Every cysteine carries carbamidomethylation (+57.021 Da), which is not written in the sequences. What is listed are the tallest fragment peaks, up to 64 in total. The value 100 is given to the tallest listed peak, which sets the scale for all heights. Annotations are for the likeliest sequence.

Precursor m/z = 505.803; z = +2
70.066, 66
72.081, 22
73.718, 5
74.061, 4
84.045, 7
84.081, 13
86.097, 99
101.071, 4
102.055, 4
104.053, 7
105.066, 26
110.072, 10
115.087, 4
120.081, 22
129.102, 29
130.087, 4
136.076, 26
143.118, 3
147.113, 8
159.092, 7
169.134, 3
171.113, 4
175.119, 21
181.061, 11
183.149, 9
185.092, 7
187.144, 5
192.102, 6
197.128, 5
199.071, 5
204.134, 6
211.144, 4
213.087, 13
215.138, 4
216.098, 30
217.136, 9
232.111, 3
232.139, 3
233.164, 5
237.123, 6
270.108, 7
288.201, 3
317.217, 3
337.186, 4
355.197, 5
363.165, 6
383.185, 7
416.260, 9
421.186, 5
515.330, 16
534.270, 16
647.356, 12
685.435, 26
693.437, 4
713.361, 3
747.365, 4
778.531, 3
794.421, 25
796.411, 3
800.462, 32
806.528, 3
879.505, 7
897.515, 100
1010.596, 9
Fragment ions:
70.07,imm P
72.08,imm V
84.05,imm Q-NH3
86.10,imm L/I
101.07,imm Q
143.12,int GL-CO
171.11,int GL
175.12,y1
183.15,a2
185.09,int PD-CO
211.14,b2
213.09,int PD
270.11,int PDG
288.20,y2
416.26,y3
515.33,y4
685.44,y6
800.46,y7
879.51,y8-H2O
897.52,y8
1010.60,precursor
Peptide matches:
  IPDGLVQLR, probability 99%
PTMs: none; Formula: C45H79N13O13; Calculated monoisotopic mass: 1009.5920 Da; Share of listed intensity explained: 56%; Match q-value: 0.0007; From protein: Cullin-1 (NEMVEDRAFT_v1g189228, A7SFF7); Order taken from the database: G4-L5

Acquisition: Sample source (organism): Nematostella vectensis. The protease used was trypsin. Acquisition was done on Q Exactive. Fragments with a clear isotope pattern were recalculated as singly charged ions.